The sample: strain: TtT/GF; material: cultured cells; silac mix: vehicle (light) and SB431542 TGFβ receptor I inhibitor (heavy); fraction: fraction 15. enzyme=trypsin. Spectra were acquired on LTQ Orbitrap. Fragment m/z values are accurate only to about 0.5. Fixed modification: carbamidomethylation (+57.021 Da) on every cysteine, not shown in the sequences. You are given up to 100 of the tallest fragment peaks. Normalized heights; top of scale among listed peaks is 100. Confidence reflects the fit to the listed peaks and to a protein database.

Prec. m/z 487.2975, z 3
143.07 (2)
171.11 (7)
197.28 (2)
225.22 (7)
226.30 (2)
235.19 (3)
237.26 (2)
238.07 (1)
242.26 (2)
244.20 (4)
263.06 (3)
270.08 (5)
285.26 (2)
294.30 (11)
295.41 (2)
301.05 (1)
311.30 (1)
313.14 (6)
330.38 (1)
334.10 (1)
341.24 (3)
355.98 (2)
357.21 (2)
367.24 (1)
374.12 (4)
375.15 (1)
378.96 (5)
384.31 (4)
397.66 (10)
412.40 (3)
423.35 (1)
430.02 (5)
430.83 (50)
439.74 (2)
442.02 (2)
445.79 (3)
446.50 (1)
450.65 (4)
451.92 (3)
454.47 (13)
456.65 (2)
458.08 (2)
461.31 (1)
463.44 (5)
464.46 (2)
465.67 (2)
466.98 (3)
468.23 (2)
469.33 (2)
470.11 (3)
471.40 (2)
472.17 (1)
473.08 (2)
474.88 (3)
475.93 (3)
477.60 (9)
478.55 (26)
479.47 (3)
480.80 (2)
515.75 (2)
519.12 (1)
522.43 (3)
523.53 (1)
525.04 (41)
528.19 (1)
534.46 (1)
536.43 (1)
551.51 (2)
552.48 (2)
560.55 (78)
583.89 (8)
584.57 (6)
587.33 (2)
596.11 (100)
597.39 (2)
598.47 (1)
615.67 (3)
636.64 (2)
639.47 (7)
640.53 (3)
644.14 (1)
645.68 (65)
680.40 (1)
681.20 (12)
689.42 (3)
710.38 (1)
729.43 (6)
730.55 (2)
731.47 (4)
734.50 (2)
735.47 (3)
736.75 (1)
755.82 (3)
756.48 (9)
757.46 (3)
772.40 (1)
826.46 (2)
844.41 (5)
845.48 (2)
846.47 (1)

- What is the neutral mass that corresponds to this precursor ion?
  Using (m/z − 1.00728) × 3, the mass is 1458.871 Da.

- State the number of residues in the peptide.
  14 residues long.

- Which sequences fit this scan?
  {"VAVAAASK[+6.0201]PHVEIR[+6.0201]": "99%"}

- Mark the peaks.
  171.11 is b2; 270.08 is b3; 294.30 is y2; 341.24 is b4; 397.66 is y11+++; 412.40 is b5; 430.83 is y12+++; 445.79 is y7++; 454.47 is y13+++; 522.43 is y4; 525.04 is y9++; 560.55 is y10++; 583.89 is b12++; 596.11 is y11++; 645.68 is y12++; 681.20 is y13++; 756.48 is y6; 757.46 is y6 isotope

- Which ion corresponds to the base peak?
  m/z 596.11 represents y11++, namely the last 11 residues (AAASKPHVEIR), charge 2+.

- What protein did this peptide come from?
  Cellular retinoic acid-binding protein 1 (Crabp1, P62965), residues 32 to 45.